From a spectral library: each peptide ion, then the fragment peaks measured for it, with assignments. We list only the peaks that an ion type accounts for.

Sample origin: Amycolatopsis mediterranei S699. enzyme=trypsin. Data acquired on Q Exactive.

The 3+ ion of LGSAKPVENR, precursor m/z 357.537
84.045   66 (E-H2O immonium), 84.081   178 (K-NH3 immonium), 86.097   1000 (L/I immonium), 112.087   33 (R-NH3 immonium), 129.113   46 (R immonium)
143.118   35 (a2), 145.060   36 (int(GS)), 171.113   111 (b2), 175.119   162 (y1), 197.128   138 (int(PV))
200.139   162 (int(AK)), 240.134   40 (b3-H2O), 289.161   61 (y2), 371.713   40 (y6^2), 418.208   49 (y3)
470.251   50 (y9-H2O^2), 479.257   209 (y9^2), 614.326   898 (y5)
Reliability: 99%

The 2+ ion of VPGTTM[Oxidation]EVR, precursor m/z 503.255
70.066   493 (P immonium), 72.081   260 (V immonium), 74.061   42 (T immonium), 84.045   52 (E-H2O immonium), 102.055   18 (E immonium)
112.087   19 (R-NH3 immonium), 127.087   38 (int(PG-CO)), 155.081   82 (int(PG)), 158.092   15 (y1-NH3), 169.133   115 (a2)
175.119   155 (y1), 197.128   78 (b2), 256.129   41 (int(PGT)), 274.187   259 (y2), 396.188   28 (y7-H2O^2)
421.721   212 (y8-CH4SO^2), 444.715   200 (y8-H2O^2), 453.721   1000 (y8^2), 471.257   40 (parent-CH4SO^2), 550.259   18 (y4)
587.313   39 (y5-CH4SO), 633.255   18 (int(PGTTM[Oxidation]E)), 651.313   63 (y5), 688.356   45 (y6-CH4SO), 745.385   199 (y7-CH4SO)
752.358   78 (y6), 809.380   304 (y7), 842.434   82 (y8-CH4SO), 906.434   78 (y8)
Reliability: 99%

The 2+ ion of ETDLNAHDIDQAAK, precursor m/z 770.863
110.071   128 (H immonium), 129.102   566 (y1-H2O), 130.086   307 (y1-NH3), 147.113   645 (y1), 203.102   68 (a2)
218.150   567 (y2), 289.186   285 (y3), 328.114   377 (b3-H2O), 346.125   457 (b3), 400.219   212 (y4-NH3)
417.244   400 (y4), 441.197   163 (b4-H2O), 449.227   140 (y8^2), 459.208   75 (b4), 532.275   254 (y5)
541.763   170 (y10^2), 555.237   71 (b5-H2O), 598.305   393 (y11^2), 626.277   190 (b6-H2O), 644.279   68 (b6)
645.350   191 (y6), 655.816   161 (y12^2), 706.343   141 (y13^2), 753.353   250 (a7), 760.384   534 (y7)
761.858   715 (parent-H2O^2), 762.361   1000 (parent-H2O^2 13C), 781.344   133 (b7), 878.356   74 (b8-H2O), 896.367   181 (b8)
897.440   813 (y8), 968.481   495 (y9), 991.448   83 (b9-H2O), 1009.450   121 (b9), 1065.498   69 (y10-NH3)
1082.519   550 (y10), 1124.482   265 (b10), 1252.537   134 (b11), 1305.562   152 (b12-H2O)
Reliability: 99%

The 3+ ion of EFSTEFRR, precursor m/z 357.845
84.045   144 (E-H2O immonium), 102.055   53 (a1), 112.087   45 (R-NH3 immonium), 120.081   579 (F immonium), 161.092   51 (int(ST-CO))
171.076   31 (int(ST-H2O)), 175.119   170 (y1), 189.086   36 (int(ST)), 239.647   173 (y3^2), 249.123   69 (a2)
259.107   44 (b2-H2O), 295.163   25 (y4-H2O^2), 304.169   107 (y4^2), 346.182   20 (y5-NH3^2), 354.692   199 (y5^2)
389.201   72 (y6-H2O^2), 389.698   26 (y6-NH3^2), 398.208   1000 (y6^2), 461.260   63 (y3-NH3), 462.738   20 (y7-H2O^2)
471.743   76 (y7^2), 478.286   21 (y3), 590.305   80 (y4-NH3), 691.348   24 (y5-NH3)
Reliability: 99%

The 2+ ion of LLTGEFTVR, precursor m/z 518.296
72.081   328 (V immonium), 74.060   19 (T immonium), 84.045   64 (E-H2O immonium), 86.097   1000 (L/I immonium), 102.055   20 (E immonium)
120.081   64 (F immonium), 159.076   27 (int(TG)), 175.118   99 (y1), 187.143   61 (int(LT-CO)), 197.128   37 (int(LT-H2O))
199.180   596 (a2), 201.124   28 (int(TV)), 215.138   64 (int(LT)), 227.175   190 (b2), 375.234   30 (y3)
452.746   70 (y8-H2O^2), 522.305   134 (y4), 651.344   55 (y5), 708.362   258 (y6), 791.402   24 (y7-H2O)
809.414   795 (y7), 904.478   21 (y8-H2O)
Reliability: 99%

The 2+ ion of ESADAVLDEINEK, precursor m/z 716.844
102.055   97 (a1), 129.102   68 (y1-H2O), 143.117   88 (int(AV-CO)), 147.113   74 (y1), 159.076   172 (int(SA))
171.112   71 (int(AV)), 185.165   92 (int(VL-CO)), 187.071   301 (int(AD)), 189.087   208 (a2), 199.071   325 (b2-H2O)
213.160   70 (int(VL)), 217.081   188 (b2), 229.118   51 (int(LD)), 258.108   188 (int(ADA)), 270.108   247 (b3-H2O)
276.154   87 (y2), 286.139   66 (int(DAV)), 345.139   80 (int(SADA)), 358.161   183 (int(LDE)), 373.170   85 (y3-NH3)
385.134   1000 (b4-H2O), 390.197   577 (y3), 403.145   52 (b4), 456.172   727 (b5-H2O), 474.180   167 (b5)
503.278   221 (y4), 555.236   70 (b6-H2O), 614.319   61 (y5-H2O), 632.320   255 (y5), 747.353   528 (y6)
860.436   892 (y7), 959.495   294 (y8), 1030.529   93 (y9)
Reliability: 99%